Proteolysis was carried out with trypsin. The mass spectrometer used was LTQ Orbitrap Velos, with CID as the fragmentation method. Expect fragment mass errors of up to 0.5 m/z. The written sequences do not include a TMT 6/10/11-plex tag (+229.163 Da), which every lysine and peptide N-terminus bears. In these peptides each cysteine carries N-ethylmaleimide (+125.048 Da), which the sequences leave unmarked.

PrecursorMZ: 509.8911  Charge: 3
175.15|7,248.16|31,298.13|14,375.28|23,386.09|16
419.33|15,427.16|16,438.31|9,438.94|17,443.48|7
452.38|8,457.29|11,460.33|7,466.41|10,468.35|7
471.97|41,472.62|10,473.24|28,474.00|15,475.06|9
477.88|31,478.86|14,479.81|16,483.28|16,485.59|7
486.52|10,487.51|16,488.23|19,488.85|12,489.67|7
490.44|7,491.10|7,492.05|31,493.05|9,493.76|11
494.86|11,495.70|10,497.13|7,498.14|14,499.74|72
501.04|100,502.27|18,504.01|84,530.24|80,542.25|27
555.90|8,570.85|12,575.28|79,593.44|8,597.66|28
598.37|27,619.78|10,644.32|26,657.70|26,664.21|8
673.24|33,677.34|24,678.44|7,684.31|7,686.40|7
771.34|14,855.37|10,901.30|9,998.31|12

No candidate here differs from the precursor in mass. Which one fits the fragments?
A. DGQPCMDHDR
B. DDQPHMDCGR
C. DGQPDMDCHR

DGQPCMDHDR, labeled A. b and y ions with a match: 11 for A, 4 for B and 6 for C.

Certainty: near certain, 99%
What each peak is: y1 (175.15), b5-H2O++ (419.33), y3 (427.16), b6++ (493.76), y7++ (499.74), p-H2O+++ (504.01), b3 (530.24), y4 (542.25), b8++ (619.78), y5 (673.24), b9++ (677.34), b5 (855.37), y6 (901.30), y7 (998.31)